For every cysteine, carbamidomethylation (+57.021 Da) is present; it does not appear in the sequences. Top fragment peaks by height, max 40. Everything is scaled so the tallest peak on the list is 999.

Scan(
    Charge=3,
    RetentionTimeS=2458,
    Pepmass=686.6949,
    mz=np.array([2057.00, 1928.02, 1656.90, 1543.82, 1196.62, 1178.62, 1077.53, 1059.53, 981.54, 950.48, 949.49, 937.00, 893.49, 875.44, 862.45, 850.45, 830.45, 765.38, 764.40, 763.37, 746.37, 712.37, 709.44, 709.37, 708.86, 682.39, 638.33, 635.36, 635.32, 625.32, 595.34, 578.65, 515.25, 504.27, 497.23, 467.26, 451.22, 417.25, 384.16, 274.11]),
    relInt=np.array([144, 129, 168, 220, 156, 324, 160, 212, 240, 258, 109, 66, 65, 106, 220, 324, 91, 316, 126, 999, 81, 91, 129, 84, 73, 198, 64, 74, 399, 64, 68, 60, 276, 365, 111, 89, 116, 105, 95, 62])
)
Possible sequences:
  EGSQLKPQIQSVQM(+15.99)AIER (99%)
Chemical formula: C86H148N26O30S
Precursor mass error: +2.6 ppm
Cleavages seen: 9 of 17
Order not fixed by the main ion series: E1-S3, K6-I9, M14-A15, I16-R18
Peak assignments:
417.25	y3
635.32	y5
763.37	y6
862.45	y7
949.49	y8
1077.53	y9
1543.82	y13
1656.90	y14
274.11	b3
515.25	b5
981.54	b9
1196.62	b11
712.37	b13^2+
1059.53	y9-H2O
384.16	b4-H2O
497.23	b5-H2O
625.32	b6-H2O
850.45	b8-H2O
1178.62	b11-H2O
467.26	internal-PQIQ

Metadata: Peptides were generated by digestion with trypsin. Mass spectrometer: timsTOF Pro.